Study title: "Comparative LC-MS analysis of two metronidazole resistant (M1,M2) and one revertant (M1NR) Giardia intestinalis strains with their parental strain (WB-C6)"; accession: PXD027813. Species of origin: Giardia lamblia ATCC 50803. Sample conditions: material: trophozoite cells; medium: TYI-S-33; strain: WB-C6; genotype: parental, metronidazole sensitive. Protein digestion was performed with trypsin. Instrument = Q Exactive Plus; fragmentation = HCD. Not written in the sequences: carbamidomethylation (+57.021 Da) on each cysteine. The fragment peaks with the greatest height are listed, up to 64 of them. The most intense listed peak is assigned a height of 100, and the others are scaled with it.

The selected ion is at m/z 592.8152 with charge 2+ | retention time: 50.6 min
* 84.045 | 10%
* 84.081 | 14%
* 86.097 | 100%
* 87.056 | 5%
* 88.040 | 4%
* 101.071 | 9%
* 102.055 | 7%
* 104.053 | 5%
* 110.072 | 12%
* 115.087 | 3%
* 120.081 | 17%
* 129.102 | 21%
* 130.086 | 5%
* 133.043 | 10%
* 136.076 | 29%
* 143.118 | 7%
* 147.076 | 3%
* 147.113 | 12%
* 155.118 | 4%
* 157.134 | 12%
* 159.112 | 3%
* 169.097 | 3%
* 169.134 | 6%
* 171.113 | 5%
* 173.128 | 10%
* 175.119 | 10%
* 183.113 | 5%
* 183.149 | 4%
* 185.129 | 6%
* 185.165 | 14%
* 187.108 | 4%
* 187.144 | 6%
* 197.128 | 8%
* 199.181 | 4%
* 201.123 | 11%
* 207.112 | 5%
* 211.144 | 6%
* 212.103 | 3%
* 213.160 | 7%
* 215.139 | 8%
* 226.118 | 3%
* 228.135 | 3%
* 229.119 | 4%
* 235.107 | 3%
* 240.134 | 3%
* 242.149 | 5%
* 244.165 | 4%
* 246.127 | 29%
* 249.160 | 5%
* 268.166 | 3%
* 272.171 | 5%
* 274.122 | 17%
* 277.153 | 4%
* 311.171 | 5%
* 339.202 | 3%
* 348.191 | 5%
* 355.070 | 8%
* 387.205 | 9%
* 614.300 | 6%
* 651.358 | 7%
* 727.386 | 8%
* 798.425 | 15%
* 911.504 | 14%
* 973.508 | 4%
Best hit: CLLALNNNPR
Confidence: 0.99
Modifications: only the fixed ones; Molecular formula: C49H85N17O15S; Theoretical neutral mass: 1183.6132 Da; Share of listed intensity explained: 38%; Backbone bonds with an ion: 6 of 9; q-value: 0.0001; Source protein: RNA binding protein (GL50803_0092031, A8BU38); Neutral mass: 1183.616 Da; Residues whose order the peaks leave open: C1-L2
Fragment ions: 86.097 (imm L/I); 87.056 (imm N); 133.043 (a1); 175.119 (y1); 246.127 (a2); 272.171 (y2); 274.122 (b2); 387.205 (b3); 614.300 (y5); 727.386 (y6); 798.425 (y7); 911.504 (y8)